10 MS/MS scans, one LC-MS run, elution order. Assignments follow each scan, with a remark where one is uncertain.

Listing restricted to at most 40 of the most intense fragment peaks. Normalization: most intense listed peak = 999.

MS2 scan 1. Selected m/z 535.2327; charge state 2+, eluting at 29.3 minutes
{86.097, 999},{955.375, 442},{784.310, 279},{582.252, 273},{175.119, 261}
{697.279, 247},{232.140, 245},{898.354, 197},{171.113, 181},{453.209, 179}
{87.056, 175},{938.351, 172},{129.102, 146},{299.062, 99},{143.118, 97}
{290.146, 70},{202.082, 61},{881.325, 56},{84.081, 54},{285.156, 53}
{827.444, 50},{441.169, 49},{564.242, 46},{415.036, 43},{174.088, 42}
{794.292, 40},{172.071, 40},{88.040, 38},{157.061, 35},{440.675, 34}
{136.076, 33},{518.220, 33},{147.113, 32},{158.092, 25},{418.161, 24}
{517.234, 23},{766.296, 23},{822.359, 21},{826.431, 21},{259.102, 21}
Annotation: 86.097: imm. L/I, 87.056: imm. N, 88.040: imm. D, 136.076: imm. Y, 143.118: a2, 158.092: y1-NH3, 171.113: b2, 172.071: GN internal, 174.088: NS-CO internal, 175.119: y1, 202.082: NS internal, 259.102: GNS internal, 285.156: b3, 290.146: y2, 440.675: y7-H2O^2, 441.169: y7-NH3^2, 453.209: y3, 564.242: y4-H2O, 582.252: y4, 697.279: y5, 766.296: y6-H2O, 784.310: y6, 881.325: y7-NH3, 898.354: y7, 938.351: y8-NH3, 955.375: y8
Match: LGNSDEYDR with an M+1 precursor
Conf.: very high, 99%

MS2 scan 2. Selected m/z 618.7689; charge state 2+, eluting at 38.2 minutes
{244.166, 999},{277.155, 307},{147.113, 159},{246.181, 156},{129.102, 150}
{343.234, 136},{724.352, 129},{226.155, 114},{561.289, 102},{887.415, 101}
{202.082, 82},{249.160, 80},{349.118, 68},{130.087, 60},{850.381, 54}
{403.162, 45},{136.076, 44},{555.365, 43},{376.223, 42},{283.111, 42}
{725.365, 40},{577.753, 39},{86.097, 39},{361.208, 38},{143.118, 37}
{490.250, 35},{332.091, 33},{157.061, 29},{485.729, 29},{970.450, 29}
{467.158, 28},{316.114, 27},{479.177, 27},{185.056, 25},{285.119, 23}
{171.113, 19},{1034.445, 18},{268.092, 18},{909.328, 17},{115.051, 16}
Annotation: 129.102: y1-H2O, 130.087: y1-NH3, 136.076: imm. Y, 147.113: y1, 185.056: b2-NH3, 202.082: b2, 246.181: y2, 285.119: b3-CH4SO, 316.114: AED internal, 332.091: b3-NH3, 349.118: b3, 361.208: y3, 479.177: YAED internal, 490.250: y4, 561.289: y5, 724.352: y6, 887.415: y7, 970.450: y8-CH4SO, 1034.445: y8
Match: SNM[Oxidation]YYAEDVK with an M+1 precursor
Conf.: very high, 99%

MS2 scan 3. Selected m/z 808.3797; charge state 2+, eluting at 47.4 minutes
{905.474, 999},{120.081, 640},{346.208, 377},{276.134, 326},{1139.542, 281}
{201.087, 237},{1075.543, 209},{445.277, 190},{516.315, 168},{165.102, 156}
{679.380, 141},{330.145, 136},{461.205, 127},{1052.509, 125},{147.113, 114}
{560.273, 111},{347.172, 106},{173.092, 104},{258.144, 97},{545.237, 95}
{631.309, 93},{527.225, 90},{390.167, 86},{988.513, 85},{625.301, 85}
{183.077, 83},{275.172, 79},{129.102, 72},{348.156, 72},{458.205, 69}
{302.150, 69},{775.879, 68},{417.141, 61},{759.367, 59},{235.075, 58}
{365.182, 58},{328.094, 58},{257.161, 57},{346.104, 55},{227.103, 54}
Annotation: 120.081: imm. F, 129.102: y1-H2O, 147.113: y1, 173.092: a2, 183.077: b2-H2O, 201.087: b2, 227.103: PE internal, 235.075: SM[Oxidation] internal, 257.161: y2-H2O, 258.144: y2-NH3, 275.172: y2, 276.134: FQ internal, 330.145: b3-H2O, 346.208: y3, 347.172: AFQ internal, 348.156: b3, 390.167: PEY internal, 445.277: y4, 458.205: b4-H2O, 461.205: PEYA internal, 516.315: y5, 545.237: b5-H2O, 560.273: PEYAV internal, 625.301: y11-H2O^2, 631.309: PEYAVA internal, 679.380: y6, 775.879: parent-CH4SO^2, 905.474: y8, 988.513: y9-CH4SO, 1052.509: y9, 1075.543: y10-CH4SO, 1139.542: y10
Match: EAFQSM[Oxidation]PEYAVAQK with an M+1 precursor
Conf.: very high, 99%

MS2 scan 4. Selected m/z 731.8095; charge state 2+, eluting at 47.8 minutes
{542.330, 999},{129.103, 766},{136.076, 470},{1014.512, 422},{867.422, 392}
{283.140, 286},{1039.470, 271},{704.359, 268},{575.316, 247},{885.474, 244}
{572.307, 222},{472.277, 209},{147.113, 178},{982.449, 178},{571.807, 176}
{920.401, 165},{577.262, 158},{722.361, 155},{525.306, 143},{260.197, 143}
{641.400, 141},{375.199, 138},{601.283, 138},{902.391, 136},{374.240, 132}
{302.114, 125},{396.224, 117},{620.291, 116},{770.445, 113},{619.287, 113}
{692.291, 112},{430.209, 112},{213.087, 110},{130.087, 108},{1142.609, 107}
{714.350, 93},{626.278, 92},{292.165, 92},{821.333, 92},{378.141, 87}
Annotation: 136.076: imm. Y, 375.199: y3, 575.316: y5, 626.278: y11^2, 704.359: y6, 867.422: y7, 982.449: y8, 1039.470: y9
Match: N[Ammonia-loss]GGPDGDYESLAER
Conf.: moderate, 70%

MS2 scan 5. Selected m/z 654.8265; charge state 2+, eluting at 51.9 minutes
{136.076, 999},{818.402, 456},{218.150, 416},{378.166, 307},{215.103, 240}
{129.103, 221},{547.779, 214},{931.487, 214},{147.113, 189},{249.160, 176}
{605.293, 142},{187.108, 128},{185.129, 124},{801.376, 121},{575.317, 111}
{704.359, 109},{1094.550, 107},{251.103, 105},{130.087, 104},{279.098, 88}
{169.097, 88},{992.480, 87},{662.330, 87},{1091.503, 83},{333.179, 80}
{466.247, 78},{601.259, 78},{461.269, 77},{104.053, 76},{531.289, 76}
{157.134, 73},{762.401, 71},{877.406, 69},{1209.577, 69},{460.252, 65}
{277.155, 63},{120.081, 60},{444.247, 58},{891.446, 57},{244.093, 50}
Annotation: 129.103: y1-H2O, 130.087: y1-NH3, 136.076: imm. Y, 147.113: y1, 187.108: a2, 215.103: b2, 218.150: y2, 244.093: NE internal, 249.160: YL-CO internal, 251.103: DY-CO internal, 277.155: YL internal, 279.098: DY internal, 333.179: y3, 378.166: b3, 444.247: y4-NH3, 461.269: y4, 466.247: y8^2, 547.779: y9^2, 575.317: y5, 605.293: b5, 704.359: y6, 801.376: y7-NH3, 818.402: y7, 931.487: y8, 1091.503: b9, 1094.550: y9, 1209.577: y10
Match: VDYLNENKDAK
Conf.: very high, 99%

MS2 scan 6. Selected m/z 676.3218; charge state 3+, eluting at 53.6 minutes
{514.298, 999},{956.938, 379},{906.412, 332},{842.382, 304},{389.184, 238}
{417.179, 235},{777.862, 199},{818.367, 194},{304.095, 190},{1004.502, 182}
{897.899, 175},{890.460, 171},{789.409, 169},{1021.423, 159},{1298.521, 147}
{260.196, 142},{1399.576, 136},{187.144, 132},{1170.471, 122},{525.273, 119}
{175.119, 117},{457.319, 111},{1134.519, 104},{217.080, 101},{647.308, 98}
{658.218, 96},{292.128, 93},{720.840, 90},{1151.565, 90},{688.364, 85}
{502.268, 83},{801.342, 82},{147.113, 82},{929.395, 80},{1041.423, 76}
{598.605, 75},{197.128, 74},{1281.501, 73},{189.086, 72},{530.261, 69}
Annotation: 175.119: y1, 187.144: a2, 189.086: TD-CO internal, 197.128: b2-H2O, 217.080: TD internal, 514.298: y4, 525.273: y8^2, 647.308: y10^2, 720.840: y11^2, 777.862: y12^2, 842.382: y13^2, 897.899: y14-NH3^2, 906.412: y14^2, 956.938: y15^2
Match: ITQENFEDRYTDPIER with an M+1 precursor
Conf.: very high, 99%

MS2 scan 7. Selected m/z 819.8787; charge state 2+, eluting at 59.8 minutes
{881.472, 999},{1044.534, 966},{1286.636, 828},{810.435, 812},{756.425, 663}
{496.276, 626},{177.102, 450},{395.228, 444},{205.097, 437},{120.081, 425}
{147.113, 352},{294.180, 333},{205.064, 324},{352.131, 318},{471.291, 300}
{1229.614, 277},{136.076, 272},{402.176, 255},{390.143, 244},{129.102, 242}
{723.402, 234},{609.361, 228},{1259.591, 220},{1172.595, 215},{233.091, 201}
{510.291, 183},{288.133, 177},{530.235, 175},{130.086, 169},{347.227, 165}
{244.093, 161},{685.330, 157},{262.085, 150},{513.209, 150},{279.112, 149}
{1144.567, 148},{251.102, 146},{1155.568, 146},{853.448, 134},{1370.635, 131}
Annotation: 120.081: imm. F, 129.102: y1-H2O, 130.086: y1-NH3, 136.076: imm. Y, 147.113: y1, 177.102: a2, 205.064: M[Oxidation]G internal, 205.097: b2, 262.085: M[Oxidation]GG internal, 288.133: b3-CH4SO, 294.180: y2, 352.131: b3, 390.143: M[Oxidation]GGQ internal, 395.228: y3, 402.176: b5-CH4SO, 496.276: y4, 530.235: b6-CH4SO, 609.361: y5, 723.402: y6, 810.435: y7, 881.472: y8, 1044.534: y9, 1155.568: y10-NH3, 1172.595: y10, 1229.614: y11, 1286.636: y12
Match: GFM[Oxidation]GGQYASNLTTFK with an M+1 precursor
Conf.: high, 90%

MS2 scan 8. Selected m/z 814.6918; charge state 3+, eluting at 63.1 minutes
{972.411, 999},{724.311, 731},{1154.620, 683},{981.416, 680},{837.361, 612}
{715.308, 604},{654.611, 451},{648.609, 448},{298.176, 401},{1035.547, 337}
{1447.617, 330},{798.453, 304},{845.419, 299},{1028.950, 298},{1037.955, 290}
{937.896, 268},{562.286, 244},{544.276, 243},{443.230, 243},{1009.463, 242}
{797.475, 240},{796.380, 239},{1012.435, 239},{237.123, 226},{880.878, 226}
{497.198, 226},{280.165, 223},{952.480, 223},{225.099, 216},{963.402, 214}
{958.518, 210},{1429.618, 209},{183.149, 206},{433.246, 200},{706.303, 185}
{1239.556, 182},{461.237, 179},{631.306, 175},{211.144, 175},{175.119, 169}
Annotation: 225.099: b2, 237.123: y2, 715.308: b13-H2O^2, 724.311: b13^2, 837.361: b15^2, 880.878: b16^2, 937.896: b17^2, 972.411: b18-H2O^2, 981.416: b18^2, 1028.950: b19-H2O^2, 1037.955: b19^2, 1429.618: b13-H2O, 1447.617: b13
Match: HSLYGNRDDNSSTPESNSLMAF
Conf.: high, 90%

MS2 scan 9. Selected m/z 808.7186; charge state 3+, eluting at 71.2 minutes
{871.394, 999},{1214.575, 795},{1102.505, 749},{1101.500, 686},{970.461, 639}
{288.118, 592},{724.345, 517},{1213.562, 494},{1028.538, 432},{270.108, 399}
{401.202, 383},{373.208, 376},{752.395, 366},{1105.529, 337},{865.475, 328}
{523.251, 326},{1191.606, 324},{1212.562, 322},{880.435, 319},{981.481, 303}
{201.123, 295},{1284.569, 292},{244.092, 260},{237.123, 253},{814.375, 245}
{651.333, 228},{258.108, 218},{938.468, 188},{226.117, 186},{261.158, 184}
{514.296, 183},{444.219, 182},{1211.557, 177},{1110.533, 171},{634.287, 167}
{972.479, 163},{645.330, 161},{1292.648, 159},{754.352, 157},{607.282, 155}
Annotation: 258.108: b3, 724.345: y7, 880.435: y9, 981.481: y10, 1110.533: y11, 1284.569: y12
Match: ADAIVTGGAEAAIC[Propionamide]ETGVGGFNAMK
Conf.: low, 40%

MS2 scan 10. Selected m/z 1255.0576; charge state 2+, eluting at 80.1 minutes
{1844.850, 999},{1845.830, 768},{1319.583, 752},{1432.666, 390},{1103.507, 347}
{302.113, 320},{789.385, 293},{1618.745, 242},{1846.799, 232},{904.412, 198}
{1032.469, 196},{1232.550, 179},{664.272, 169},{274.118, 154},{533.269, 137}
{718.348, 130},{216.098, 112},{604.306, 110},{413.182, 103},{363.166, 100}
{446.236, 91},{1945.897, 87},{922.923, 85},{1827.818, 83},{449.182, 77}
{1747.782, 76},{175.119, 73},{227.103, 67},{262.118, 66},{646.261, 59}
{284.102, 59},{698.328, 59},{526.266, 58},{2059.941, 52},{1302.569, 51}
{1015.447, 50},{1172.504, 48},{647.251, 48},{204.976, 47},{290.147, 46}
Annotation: 175.119: y1, 216.098: NT internal, 227.103: PE internal, 262.118: FN internal, 274.118: a2, 284.102: b2-H2O, 290.147: y2, 302.113: b2, 363.166: FNT internal, 413.182: PEW internal, 446.236: y4, 449.182: b3, 526.266: PEWL internal, 533.269: y5, 604.306: y6, 646.261: b5-H2O, 647.251: b5-NH3, 664.272: b5, 718.348: y7, 789.385: y8, 904.412: y9, 922.923: y17^2, 1015.447: y10-NH3, 1032.469: y10, 1103.507: y11, 1172.504: b9-NH3, 1232.550: y12, 1319.583: y13, 1432.666: y14, 1618.745: y15, 1747.782: y16, 1827.818: y17-NH3, 1844.850: y17, 1945.897: y18, 2059.941: y19
Match: DWFNTPEWLSEAQDANASGVDR with an M+1 precursor
Conf.: very high, 99%

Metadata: Source organism: Segatella baroniae B14. Protein extraction, SDS-PAGE, in-gel tryptic digest, STAGE tips; nano-LC (C18, 110 min gradient) on Q Exactive HF-X, label-free quantification with MaxQuant. Conditions of this sample: strain: B14; material: cells; medium: M2-B. Digest: trypsin. The method of fragmentation was HCD.